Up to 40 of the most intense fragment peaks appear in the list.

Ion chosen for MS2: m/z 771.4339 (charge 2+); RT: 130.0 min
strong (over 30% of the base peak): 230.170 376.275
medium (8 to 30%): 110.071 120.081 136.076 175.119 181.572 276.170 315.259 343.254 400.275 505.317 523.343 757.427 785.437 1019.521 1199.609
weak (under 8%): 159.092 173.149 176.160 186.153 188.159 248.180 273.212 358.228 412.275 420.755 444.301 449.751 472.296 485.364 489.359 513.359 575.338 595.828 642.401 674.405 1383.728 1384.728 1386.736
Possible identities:
1. [TMT6plex]-LGLEDFDFK[TMT6plex] | very high
Elemental formula: C67[13C]8H114N12[15N]2O20
Calculated monoisotopic mass: 1540.8543 Da
Cleavages seen: 7 of 8
Order not fixed by the main ion series: F6-D7
Peak annotations:
whole tag 230.170
y1+ 376.275
y2+ 523.343
imm(F) 120.081
b1+ 343.254
a1+ 315.259
b5+ 757.427
b7+ 1019.521
b2+ 400.275
y4+ 785.437
y8+ 1199.609
b3+ 513.359
b4+ 642.401
a3+ 485.364

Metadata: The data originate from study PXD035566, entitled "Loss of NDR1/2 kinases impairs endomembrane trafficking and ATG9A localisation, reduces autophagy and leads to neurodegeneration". The sample is from Mus musculus. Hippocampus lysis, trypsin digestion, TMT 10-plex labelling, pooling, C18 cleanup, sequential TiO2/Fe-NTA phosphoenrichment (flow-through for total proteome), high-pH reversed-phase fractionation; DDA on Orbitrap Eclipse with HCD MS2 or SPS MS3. Sample conditions: strain: C57BL/6J background; material: hippocampus; time: postnatal day 20; extract: total proteome (phospho-enrichment flow-through), high-pH reversed-phase fraction; tmt mix: 5 control and 5 Ndr1/2 double knockout hippocampi; fraction: high-pH fraction 4. Enzymatic digestion was performed using trypsin. Acquired on Orbitrap Eclipse with HCD.